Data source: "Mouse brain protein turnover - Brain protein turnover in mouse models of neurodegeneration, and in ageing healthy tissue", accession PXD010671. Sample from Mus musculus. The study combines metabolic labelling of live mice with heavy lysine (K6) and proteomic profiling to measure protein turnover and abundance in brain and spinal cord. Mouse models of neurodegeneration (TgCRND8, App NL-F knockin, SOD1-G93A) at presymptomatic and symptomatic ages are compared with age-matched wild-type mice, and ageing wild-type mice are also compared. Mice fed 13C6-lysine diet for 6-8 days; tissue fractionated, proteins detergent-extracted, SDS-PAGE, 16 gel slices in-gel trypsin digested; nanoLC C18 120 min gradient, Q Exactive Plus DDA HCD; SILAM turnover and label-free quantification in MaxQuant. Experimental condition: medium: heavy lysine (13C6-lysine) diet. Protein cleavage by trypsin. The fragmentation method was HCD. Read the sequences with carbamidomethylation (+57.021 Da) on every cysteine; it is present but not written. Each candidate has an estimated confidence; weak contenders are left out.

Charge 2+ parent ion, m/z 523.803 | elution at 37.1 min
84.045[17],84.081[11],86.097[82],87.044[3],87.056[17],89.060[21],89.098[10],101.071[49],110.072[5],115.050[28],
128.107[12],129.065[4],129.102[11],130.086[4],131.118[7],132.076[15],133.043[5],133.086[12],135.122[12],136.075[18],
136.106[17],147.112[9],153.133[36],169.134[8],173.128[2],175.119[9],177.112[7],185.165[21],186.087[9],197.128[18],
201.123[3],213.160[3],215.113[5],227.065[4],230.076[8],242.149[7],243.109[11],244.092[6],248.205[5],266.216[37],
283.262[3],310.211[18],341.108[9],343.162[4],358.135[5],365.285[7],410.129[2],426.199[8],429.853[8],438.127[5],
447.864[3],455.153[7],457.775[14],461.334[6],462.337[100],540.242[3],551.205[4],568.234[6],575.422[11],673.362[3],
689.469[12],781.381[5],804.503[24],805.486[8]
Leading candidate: GGQDNIPVLK(+6)
Estimated confidence: secure
Modified residues: a heavy SILAC label on K10
Molecular formula: C39[13C]6H77N13O15
Monoisotopic mass: 1045.5863 Da
Protein: Sodium/potassium-transporting ATPase subunit alpha-3 (Atp1a3, Q6PIC6)
Location: 425-434
Organism: Mus musculus
Observed mass: 1045.591 Da
Interpreted peaks: 84.045 immonium Q-NH3; 86.097 immonium L/I; 87.056 a2; 101.071 immonium Q; 115.050 b2; 135.122 y1-H2O; 136.106 y1-NH3; 153.133 y1; 169.134 int(PV-CO); 185.165 int(VL-CO); 186.087 int(GQ); 197.128 int(PV); 213.160 int(VL); 215.113 a3; 230.076 int(DN); 243.109 b3; 244.092 int(QD); 248.205 y2-H2O; 266.216 y2; 310.211 int(IPV); 341.108 b4-NH3; 343.162 int(DNI); 358.135 b4; 365.285 y3; 455.153 b5-NH3; 457.775 y8-H2O^2; 462.337 y4; 568.234 b6-NH3; 575.422 y5; 689.469 y6; 781.381 b8